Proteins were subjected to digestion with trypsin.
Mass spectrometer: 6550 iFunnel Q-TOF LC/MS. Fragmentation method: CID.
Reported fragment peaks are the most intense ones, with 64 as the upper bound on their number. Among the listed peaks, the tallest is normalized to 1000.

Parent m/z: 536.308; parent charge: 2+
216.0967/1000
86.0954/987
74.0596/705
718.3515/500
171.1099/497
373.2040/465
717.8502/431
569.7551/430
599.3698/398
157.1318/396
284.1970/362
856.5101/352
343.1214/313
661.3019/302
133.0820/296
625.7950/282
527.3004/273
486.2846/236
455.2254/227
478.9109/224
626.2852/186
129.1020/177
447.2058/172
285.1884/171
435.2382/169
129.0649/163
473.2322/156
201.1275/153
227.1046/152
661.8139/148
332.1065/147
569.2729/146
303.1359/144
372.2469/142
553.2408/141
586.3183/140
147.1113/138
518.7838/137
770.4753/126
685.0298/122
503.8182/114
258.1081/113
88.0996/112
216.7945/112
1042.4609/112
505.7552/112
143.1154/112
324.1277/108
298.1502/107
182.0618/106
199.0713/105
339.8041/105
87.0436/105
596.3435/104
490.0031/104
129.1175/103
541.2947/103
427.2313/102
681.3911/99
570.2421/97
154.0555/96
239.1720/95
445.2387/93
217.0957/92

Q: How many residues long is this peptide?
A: 10 amino acid residues.

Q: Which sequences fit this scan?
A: TNSGIILPEK 0.99

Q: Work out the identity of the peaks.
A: a_1 74.0596; imm(L/I) 86.0954; y_1-H2O 129.1020; internal GI-CO 143.1154; y_1 147.1113; internal GI 171.1099; b_2-NH3 199.0713; b_2 216.0967; internal GII 284.1970; b_3 303.1359; b_4-NH3 343.1214; y_3 373.2040; a_5 445.2387; b_5-H2O 455.2254; b_5 473.2322; y_4 486.2846; prec-H2O++ 527.3004; b_6 586.3183; y_5 599.3698; b_7-H2O 681.3911; y_8 856.5101

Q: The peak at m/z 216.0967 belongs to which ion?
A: The peak at m/z 216.0967 comes from b_2, that is, the first 2 residues (TN), charge 1+.

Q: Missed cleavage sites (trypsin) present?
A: There are none.